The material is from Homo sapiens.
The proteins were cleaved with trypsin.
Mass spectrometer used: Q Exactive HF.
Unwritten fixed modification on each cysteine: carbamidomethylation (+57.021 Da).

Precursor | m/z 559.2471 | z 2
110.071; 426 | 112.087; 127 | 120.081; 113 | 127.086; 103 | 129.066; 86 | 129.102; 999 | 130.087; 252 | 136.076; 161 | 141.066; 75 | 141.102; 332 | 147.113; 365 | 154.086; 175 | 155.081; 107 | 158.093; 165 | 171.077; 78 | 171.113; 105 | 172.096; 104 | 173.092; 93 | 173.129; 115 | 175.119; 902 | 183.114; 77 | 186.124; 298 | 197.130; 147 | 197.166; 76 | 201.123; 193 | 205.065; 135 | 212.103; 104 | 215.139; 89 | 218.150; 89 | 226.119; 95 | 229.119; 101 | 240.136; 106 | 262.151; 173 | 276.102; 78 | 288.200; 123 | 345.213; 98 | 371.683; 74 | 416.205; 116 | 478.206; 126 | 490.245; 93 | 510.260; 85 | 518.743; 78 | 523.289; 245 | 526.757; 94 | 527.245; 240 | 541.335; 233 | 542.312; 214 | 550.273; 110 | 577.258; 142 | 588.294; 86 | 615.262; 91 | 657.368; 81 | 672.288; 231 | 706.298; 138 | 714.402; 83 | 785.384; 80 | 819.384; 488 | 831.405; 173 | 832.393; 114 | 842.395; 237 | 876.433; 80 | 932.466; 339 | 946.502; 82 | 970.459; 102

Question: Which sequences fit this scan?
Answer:
1. M(ox)GAGLGHGMDR, 0.99

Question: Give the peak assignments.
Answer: 110.07 is imm(H) | 112.09 is imm(R-NH3) | 141.07 is b2-CH4SO | 158.09 is y1-NH3 | 175.12 is y1 | 205.07 is b2 | 212.10 is b3-CH4SO | 276.10 is b3 | 478.21 is y4 | 615.26 is y5 | 672.29 is y6 | 785.38 is y7 | 842.40 is y8 | 970.46 is y10